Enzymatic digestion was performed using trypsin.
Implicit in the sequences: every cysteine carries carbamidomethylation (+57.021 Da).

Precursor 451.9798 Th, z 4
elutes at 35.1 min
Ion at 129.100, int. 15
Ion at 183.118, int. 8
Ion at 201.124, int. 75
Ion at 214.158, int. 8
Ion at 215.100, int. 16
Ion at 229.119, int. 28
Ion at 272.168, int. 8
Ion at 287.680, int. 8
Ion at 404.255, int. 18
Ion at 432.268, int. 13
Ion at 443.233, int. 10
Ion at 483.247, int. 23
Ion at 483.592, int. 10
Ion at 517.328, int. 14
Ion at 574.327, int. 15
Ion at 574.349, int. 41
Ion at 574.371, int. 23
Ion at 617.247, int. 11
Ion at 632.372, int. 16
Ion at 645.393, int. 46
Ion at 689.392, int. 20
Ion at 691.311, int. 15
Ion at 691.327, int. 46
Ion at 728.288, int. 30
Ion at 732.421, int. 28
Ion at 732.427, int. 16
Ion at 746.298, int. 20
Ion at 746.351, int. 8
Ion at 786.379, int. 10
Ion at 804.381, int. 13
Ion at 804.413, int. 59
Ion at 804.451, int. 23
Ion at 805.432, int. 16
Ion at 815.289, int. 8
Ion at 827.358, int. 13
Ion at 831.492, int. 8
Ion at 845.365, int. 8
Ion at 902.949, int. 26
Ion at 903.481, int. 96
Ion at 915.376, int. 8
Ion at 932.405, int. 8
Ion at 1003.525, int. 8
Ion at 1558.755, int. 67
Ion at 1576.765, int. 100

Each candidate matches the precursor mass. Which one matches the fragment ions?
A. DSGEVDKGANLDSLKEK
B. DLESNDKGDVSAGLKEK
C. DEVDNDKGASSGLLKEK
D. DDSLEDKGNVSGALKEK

B

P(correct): 99%
Annotated peaks:
y1-H2O 129.100
a2 201.124
internal DV 215.100
b2 229.119
y5^2 287.680
y3 404.255
y14^3 483.247
y4 517.328
y5 574.349
y6 645.393
y7 732.427
y8 831.492
precursor^2 902.949
y10 1003.525
y15-H2O 1558.755
y15 1576.765